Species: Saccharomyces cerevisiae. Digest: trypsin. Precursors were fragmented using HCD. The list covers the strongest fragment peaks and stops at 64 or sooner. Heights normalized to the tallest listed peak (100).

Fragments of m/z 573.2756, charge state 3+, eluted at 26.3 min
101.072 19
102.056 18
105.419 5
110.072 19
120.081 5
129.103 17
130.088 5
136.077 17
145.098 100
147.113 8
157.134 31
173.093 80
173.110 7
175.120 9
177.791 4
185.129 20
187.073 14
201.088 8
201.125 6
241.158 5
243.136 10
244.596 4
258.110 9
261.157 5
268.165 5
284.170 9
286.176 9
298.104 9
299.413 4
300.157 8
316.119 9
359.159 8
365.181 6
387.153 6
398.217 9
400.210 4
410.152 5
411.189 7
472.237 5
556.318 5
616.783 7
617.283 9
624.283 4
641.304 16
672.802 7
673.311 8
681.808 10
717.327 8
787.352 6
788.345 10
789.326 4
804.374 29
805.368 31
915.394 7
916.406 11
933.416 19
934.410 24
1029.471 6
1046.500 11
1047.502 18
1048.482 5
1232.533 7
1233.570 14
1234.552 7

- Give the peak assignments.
  147.11 y(1)+ +K
284.17 y(2)+ +H
398.22 y(3)+ +N
641.30 y(5)+ +NE
804.37 y(6)+ +Y
933.42 y(7)+ +E
1046.50 y(8)+ +L
1232.53 y(10)+ +GE
616.78 y(10)++
173.09 b(2)+ +TA
286.18 b(3)+ +L
129.10 y(1)-H2O+
130.09 y(1)-NH3+
624.28 y(5)-NH3+
787.35 y(6)-NH3+
915.39 y(7)-H2O+
1029.47 y(8)-NH3+
268.17 b(3)-H2O+
145.10 a(2)+
157.13 int AL-CO
185.13 int AL
187.07 int EG
201.09 int AE
243.14 int EL
258.11 int AEG
300.16 int GEL
387.15 int AEGE
102.06 imm(E)
110.07 imm(H)
136.08 imm(Y)
617.28 y(10)++ M+1

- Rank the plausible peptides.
  TALAEGELEYNENHK
Probability: 99%

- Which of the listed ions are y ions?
  y1, y2, y3, y5, y6, y7, y8 and y10.

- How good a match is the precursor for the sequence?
  Theoretical m/z = 573.2724, thus error = +5.5 ppm.

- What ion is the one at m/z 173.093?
  m/z 173.093 represents b(2)+, namely the first 2 residues (TA), charge 1+.

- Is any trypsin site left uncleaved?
  No missed cleavages.